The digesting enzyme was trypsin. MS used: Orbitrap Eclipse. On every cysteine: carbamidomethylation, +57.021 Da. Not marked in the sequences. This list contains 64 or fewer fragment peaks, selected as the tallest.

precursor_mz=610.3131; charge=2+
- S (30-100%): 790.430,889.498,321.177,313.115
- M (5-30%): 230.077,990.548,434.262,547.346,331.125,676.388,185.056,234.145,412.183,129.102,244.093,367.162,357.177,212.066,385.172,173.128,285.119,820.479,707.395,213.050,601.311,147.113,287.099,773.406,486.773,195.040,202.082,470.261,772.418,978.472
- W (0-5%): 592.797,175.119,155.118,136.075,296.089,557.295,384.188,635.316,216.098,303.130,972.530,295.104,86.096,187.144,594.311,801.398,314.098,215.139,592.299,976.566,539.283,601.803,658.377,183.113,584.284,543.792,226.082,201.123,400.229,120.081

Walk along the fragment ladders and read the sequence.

Precursor m/z 610.3131, charge 2+, neutral mass 1218.612 Da.

We read the y series from the C-terminus, starting from water plus a proton (19.018):
y1 147.113: +128.095 = K
y2 234.145: +87.032 = S
y3 321.177: +87.032 = S
y4 434.262: +113.085 = L/I
y5 547.346: +113.084 = L/I
y6 676.388: +129.042 = E
y7 790.430: +114.042 = N
y8 889.498: +99.068 = V
y9 990.548: +101.050 = T
Last y ion to whole peptide (MH+): 229.07 = a gap (could be D + N, in either order)

b-ion ladder, read starting at the N-terminus, from a single proton (1.007):
b2 230.077: +229.070 = a gap (could be D + N, in either order)
b3 331.125: +101.048 = T

That gives <229.070>TVNELLSSK; these steps do not settle the rest. Mass does not tell L from I, so L stands for either.

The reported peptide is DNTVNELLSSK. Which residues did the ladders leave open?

Gap 229.070 -> DN (229.070)
Calculated mass 1218.609 Da; observed 1218.612 Da.

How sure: confident
Peaks accounted for: 147.113 is y1 | 234.145 is y2 | 321.177 is y3 | 434.262 is y4 | 547.346 is y5 | 676.388 is y6 | 790.430 is y7 | 889.498 is y8 | 990.548 is y9 | 230.077 is b2 | 331.125 is b3 | 129.102 is y1-18 | 658.377 is y6-18 | 772.418 is y7-18 | 773.406 is y7-17 | 972.530 is y9-18 | 486.773 is y9-18^2 | 543.792 is y10-18^2 | 212.066 is b2-18 | 213.050 is b2-17 | 313.115 is b3-18 | 314.098 is b3-17 | 412.183 is b4-18 | 202.082 is a2 | 303.130 is a3 | 601.311 is parent-18^2 | 601.803 is parent-17^2 | 173.128 is int(TV-28) | 183.113 is int(TV-18) | 201.123 is int(TV) | 216.098 is int(NT) | 226.082 is int(NE-18) | 244.093 is int(NE) | 357.177 is int(NEL) | 470.261 is int(NELL) | 86.096 is immonium L/I